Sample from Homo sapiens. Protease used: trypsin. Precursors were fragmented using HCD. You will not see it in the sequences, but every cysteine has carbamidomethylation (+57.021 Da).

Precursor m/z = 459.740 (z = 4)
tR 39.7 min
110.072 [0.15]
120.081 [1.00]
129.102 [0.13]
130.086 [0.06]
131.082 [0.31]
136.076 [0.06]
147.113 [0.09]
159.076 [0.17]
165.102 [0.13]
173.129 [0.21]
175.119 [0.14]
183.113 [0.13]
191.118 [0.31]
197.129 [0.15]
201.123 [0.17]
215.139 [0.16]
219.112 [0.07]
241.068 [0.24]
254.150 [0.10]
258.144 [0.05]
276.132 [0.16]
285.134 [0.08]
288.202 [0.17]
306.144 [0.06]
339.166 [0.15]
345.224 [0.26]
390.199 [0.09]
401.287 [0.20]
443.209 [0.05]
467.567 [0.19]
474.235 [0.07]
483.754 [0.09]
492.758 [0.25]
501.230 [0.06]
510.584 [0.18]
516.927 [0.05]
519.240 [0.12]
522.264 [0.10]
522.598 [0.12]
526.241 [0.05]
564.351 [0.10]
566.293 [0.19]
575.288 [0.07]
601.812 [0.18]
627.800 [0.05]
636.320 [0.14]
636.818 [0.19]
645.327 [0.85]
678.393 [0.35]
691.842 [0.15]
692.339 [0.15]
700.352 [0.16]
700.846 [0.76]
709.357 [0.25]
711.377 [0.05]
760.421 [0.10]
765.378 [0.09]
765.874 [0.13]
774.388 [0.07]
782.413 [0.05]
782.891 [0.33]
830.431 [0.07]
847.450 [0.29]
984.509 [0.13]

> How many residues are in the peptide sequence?
Peptide length = 16 residues.

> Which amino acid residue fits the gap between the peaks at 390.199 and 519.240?
The step is 129.041; glutamate (E) has residue mass 129.043 and matches it.

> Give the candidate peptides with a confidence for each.
ISAFQSAFHSIKENEK (good, 90%)

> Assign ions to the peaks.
[(110.072, "imm H"), (120.081, "imm F"), (129.102, "y1-H2O"), (130.086, "y1-NH3"), (131.082, "int. SA-CO"), (147.113, "y1"), (159.076, "int. SA"), (173.129, "a2"), (183.113, "b2-H2O"), (191.118, "int. AF-CO"), (201.123, "b2"), (219.112, "int. AF"), (254.150, "b3-H2O"), (258.144, "y2-H2O"), (276.132, "int. FQ"), (285.134, "int. FH"), (306.144, "int. SAF"), (390.199, "y3"), (483.754, "y8-H2O++"), (492.758, "y8++"), (501.230, "y4-H2O"), (519.240, "y4"), (522.264, "y13+++"), (522.598, "y13+++ isotope"), (566.293, "y9++"), (601.812, "y10++"), (636.320, "y11-H2O++"), (636.818, "y11-NH3++"), (645.327, "y11++"), (700.352, "y12-H2O++"), (700.846, "y12-NH3++"), (709.357, "y12++"), (760.421, "y6"), (782.891, "y13++"), (830.431, "y7-NH3"), (847.450, "y7"), (984.509, "y8")]

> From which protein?
Cell division cycle-associated protein 2 (CDCA2, Q69YH5), residues 145 to 160.

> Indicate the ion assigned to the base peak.
Assignment for m/z 120.081: imm F, i.e. the immonium ion of phenylalanine.

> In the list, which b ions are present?
b2.